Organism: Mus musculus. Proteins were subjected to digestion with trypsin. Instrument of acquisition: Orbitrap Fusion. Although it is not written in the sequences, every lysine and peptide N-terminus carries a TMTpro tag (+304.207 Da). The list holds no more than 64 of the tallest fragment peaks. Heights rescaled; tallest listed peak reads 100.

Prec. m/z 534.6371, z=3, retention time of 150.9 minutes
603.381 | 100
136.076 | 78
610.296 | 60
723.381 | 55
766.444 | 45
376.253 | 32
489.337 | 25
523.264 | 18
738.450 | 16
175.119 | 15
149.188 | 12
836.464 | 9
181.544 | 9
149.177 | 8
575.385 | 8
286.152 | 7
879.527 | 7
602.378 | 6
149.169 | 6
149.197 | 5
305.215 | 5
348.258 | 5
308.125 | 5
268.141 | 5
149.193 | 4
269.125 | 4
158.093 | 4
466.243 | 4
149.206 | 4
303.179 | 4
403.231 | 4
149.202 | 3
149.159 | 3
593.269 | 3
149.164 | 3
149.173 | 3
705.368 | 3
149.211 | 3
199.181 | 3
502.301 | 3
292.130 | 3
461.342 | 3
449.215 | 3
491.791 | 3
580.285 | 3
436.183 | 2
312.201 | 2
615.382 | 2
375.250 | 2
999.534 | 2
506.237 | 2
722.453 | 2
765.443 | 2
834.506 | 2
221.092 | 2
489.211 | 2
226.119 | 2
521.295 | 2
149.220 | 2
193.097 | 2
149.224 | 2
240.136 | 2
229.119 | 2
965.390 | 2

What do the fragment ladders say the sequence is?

The precursor ion (m/z 534.6371, charge 3+) has a neutral mass of 1600.889 Da.

The y-ion series, read from the C-terminus, with a start of 19.018 (water plus a proton):
y1 175.119: +156.101 = R
y2 303.179: +128.060 = Q
y3 466.243: +163.064 = Y
y4 523.264: +57.021 = G
y5 610.296: +87.032 = S
y6 723.381: +113.085 = L/I
y7 836.464: +113.083 = L/I
y8 999.534: +163.070 = Y
Taking the last y ion from MH+ leaves 602.36 = an open gap

b ladder, read from the N-terminal end, beginning with a proton (1.007):
b1 376.253: +375.246 = A with the terminal +304.21
b2 489.337: +113.084 = L/I
b3 603.381: +114.044 = N
b4 766.444: +163.063 = Y
b5 879.527: +113.083 = L/I

Match: AINYLISGYQR, calculated mass 1600.890 Da. Telling L from I takes more than these masses.

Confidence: near certain
Peak annotations: imm(Y) = 136.076, y1-NH3 = 158.093, y1 = 175.119, internal GY-CO = 193.097, internal GY = 221.092, y2-NH3 = 286.152, internal YQ = 292.130, y2 = 303.179, cleaved tag = 305.215, internal SGY = 308.125, a1 = 348.258, b1 = 376.253, internal SGYQ = 436.183, y3-NH3 = 449.215, a2 = 461.342, y3 = 466.243, b2 = 489.337, y4-NH3 = 506.237, y4 = 523.264, a3 = 575.385, y5-NH3 = 593.269, b3 = 603.381, y5 = 610.296, y6-H2O = 705.368, y6 = 723.381, a4 = 738.450, b4 = 766.444, y7 = 836.464, b5 = 879.527, y8 = 999.534